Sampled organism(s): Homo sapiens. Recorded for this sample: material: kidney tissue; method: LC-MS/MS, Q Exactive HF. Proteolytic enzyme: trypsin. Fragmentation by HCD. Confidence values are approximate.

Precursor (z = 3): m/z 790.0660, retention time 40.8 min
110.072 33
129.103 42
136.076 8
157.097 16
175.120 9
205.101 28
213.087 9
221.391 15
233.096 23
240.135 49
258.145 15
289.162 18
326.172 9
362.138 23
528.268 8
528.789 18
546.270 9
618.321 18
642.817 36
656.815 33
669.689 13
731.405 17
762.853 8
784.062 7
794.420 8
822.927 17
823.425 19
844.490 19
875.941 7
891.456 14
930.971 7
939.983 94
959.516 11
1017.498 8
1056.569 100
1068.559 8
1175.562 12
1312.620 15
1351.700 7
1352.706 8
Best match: TMEKPHGHVSAHPDILSLENR
Assignment confidence: 99%
PTMs: none
Precursor mass error: +0.3 ppm
Bond coverage: 15 of 20
Species: Homo sapiens
Residues the ladder does not order: T1-M2, H8-V9, S10-A11, S17-E19
Peaks accounted for: 175.120 = y1 | 289.162 = y2 | 618.321 = y5 | 731.405 = y6 | 844.490 = y7 | 959.516 = y8 | 1056.569 = y9 | 528.789 = y9 2+ | 1351.700 = y12 | 794.420 = y14 2+ | 822.927 = y15 2+ | 891.456 = y16 2+ | 939.983 = y17 2+ | 669.689 = y18 3+ | 1068.559 = y19 2+ | 233.096 = b2 | 362.138 = b3 | 1017.498 = b9 | 1175.562 = b11 | 1312.620 = b12 | 656.815 = b12 2+ | 762.853 = b14 2+ | 875.941 = b16 2+ | 930.971 = y17-H2O 2+ | 205.101 = a2 | 784.062 = precursor-H2O 3+ | 213.087 = PD internal | 240.135 = EK-H2O internal | 258.145 = EK internal | 326.172 = PDI internal | 528.268 = PHGHV internal | 110.072 = Imm-H | 823.425 = y15 2+ iso1 | 1352.706 = y12 iso1